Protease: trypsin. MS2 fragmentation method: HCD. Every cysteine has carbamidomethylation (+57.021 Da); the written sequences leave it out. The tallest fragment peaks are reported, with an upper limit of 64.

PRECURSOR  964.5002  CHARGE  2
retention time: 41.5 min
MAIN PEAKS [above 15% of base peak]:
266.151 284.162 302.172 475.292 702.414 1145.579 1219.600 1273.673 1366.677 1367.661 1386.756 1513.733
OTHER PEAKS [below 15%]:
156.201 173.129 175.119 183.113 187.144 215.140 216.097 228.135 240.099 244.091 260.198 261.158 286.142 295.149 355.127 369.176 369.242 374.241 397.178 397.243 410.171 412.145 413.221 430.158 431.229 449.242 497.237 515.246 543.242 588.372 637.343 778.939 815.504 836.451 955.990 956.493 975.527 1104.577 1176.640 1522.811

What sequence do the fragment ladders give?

The neutral mass calculated from the precursor m/z 964.5002 and charge 2+ is 1926.986 Da.

y series, C-terminal residue first, counted from water plus a proton (19.018):
y2 260.198: +241.180 = possibly K + L/I
y3 374.241: +114.043 = N
y4 475.292: +101.051 = T
y5 588.372: +113.080 = L/I
y6 702.414: +114.042 = N
y7 815.504: +113.090 = L/I
y8 975.527: +160.023 = C(+57.02)
y9 1104.577: +129.050 = E
y10 1219.600: +115.023 = D
y11 1366.677: +147.077 = F
y12 1513.733: +147.056 = F
What is left from the last y ion to MH+: 414.26 = an unread stretch

Combined: [414.26 Da]FFDECLNLTN[241.180 Da]. These steps give only the mass of each gap. Read L as L or I.

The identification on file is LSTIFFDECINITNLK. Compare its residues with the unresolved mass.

- LSTI: calculated 414.248, observed 414.26
- LK: calculated 241.179, observed 241.180
Peptide mass: 1926.976 Da (calculated).

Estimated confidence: firm, 99%
Interpreted peaks:
- b3-H2O, 284.162
- y12, 1513.733
- y4, 475.292
- y11, 1366.677
- y10, 1219.600
- y6, 702.414
- b3, 302.172
- p-NH3++ iso1, 956.493
- internal-TI, 215.140
- y9, 1104.577
- y3, 374.241
- b4-H2O, 397.243
- y8, 975.527
- internal-TI-CO, 187.144
- p-NH3++, 955.990
- y7, 815.504
- internal-IF, 261.158
- a2, 173.129
- internal-STIF, 449.242
- internal-IN, 228.135
- internal-FFD, 410.171
- y2, 260.198
- y5, 588.372
- b2-H2O, 183.113
- internal-TN, 216.097